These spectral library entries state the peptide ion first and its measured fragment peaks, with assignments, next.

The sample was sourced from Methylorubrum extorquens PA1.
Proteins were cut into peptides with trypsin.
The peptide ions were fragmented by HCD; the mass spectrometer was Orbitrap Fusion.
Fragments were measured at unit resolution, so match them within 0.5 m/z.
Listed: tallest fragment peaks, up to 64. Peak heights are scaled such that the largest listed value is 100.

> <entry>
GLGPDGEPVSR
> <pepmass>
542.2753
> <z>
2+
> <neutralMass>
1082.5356
| mz | Relative | annotation |
| ---: | ---: | ---: |
| 127.18 | 12 |  |
| 129.10 | 8 |  |
| 141.10 | 6 |  |
| 143.15 | 23 | a2 |
| 155.05 | 10 |  |
| 169.14 | 3 |  |
| 170.16 | 4 |  |
| 171.13 | 11 | b2 |
| 201.97 | 5 |  |
| 213.02 | 6 |  |
| 228.17 | 6 | b3 |
| 252.01 | 4 |  |
| 262.22 | 6 | y2 |
| 269.12 | 4 |  |
| 270.07 | 14 |  |
| 287.22 | 4 |  |
| 297.23 | 7 | a4 |
| 315.08 | 5 |  |
| 327.09 | 5 |  |
| 329.11 | 4 |  |
| 336.14 | 3 |  |
| 358.20 | 4 |  |
| 368.74 | 4 |  |
| 371.19 | 3 |  |
| 381.13 | 7 |  |
| 393.29 | 6 |  |
| 399.13 | 4 |  |
| 400.49 | 3 |  |
| 402.15 | 5 |  |
| 416.01 | 4 |  |
| 418.26 | 4 |  |
| 419.87 | 11 | y8-H2O++ |
| 422.10 | 8 |  |
| 428.62 | 42 | y8++ |
| 429.25 | 21 |  |
| 438.09 | 3 |  |
| 439.10 | 5 |  |
| 440.18 | 7 |  |
| 441.28 | 8 | y4-NH3 |
| 448.21 | 13 |  |
| 448.98 | 9 |  |
| 456.20 | 17 |  |
| 457.22 | 100 | y9++ |
| 458.18 | 89 |  |
| 459.26 | 17 |  |
| 460.03 | 3 |  |
| 497.21 | 5 | b6 |
| 506.68 | 4 |  |
| 513.92 | 7 |  |
| 518.88 | 3 |  |
| 524.94 | 5 |  |
| 528.63 | 3 |  |
| 533.42 | 35 | precursor-H2O++ |
| 570.40 | 48 |  |
| 587.40 | 6 | y5 |
| 608.90 | 5 |  |
| 627.65 | 5 |  |
| 644.44 | 33 | y6 |
| 645.30 | 4 | y6 isotope |
| 699.47 | 13 |  |
| 759.48 | 33 | y7 |
| 770.49 | 24 |  |
| 856.41 | 11 | y8 |
| 913.52 | 19 | y9 |
Assignment confidence: 0.99

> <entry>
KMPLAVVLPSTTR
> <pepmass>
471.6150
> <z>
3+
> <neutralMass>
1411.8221
| mz | Relative | annotation |
| ---: | ---: | ---: |
| 115.32 | 7 |  |
| 120.18 | 41 |  |
| 129.22 | 4 |  |
| 136.14 | 8 |  |
| 143.07 | 7 |  |
| 157.19 | 6 |  |
| 158.13 | 5 |  |
| 173.14 | 5 |  |
| 175.07 | 6 | y1 |
| 185.18 | 7 |  |
| 203.13 | 9 |  |
| 215.16 | 5 |  |
| 237.11 | 8 |  |
| 249.16 | 7 |  |
| 262.13 | 4 |  |
| 281.22 | 28 | y5++ |
| 282.08 | 10 |  |
| 288.13 | 5 |  |
| 353.05 | 8 |  |
| 359.35 | 4 |  |
| 369.05 | 6 |  |
| 377.11 | 5 |  |
| 381.18 | 21 |  |
| 382.27 | 8 |  |
| 403.26 | 8 |  |
| 408.92 | 5 |  |
| 411.35 | 4 |  |
| 413.09 | 5 |  |
| 431.61 | 12 |  |
| 437.99 | 5 |  |
| 443.41 | 5 |  |
| 454.28 | 6 |  |
| 464.23 | 14 | y4 |
| 465.22 | 10 |  |
| 480.36 | 11 |  |
| 512.39 | 6 |  |
| 515.49 | 9 |  |
| 517.19 | 8 |  |
| 524.32 | 4 | b5-NH3 |
| 541.34 | 11 | b5 |
| 543.27 | 9 | y5-H2O |
| 544.28 | 6 |  |
| 561.27 | 100 | y5 |
| 562.31 | 34 | y5 isotope |
| 563.34 | 5 |  |
| 564.44 | 4 |  |
| 571.99 | 6 |  |
| 612.46 | 4 |  |
| 623.27 | 8 |  |
| 624.49 | 5 |  |
| 636.50 | 5 |  |
| 640.39 | 26 | b6 |
| 641.42 | 18 |  |
| 642.42 | 6 |  |
| 645.48 | 5 |  |
| 671.49 | 6 |  |
| 672.32 | 5 |  |
| 674.44 | 10 | y6 |
| 716.53 | 4 |  |
| 737.57 | 7 |  |
| 739.54 | 20 | b7 |
| 740.51 | 8 | b7 isotope |
| 773.37 | 7 | y7 |
| 774.49 | 4 | y7 isotope |
Assignment confidence: 0.99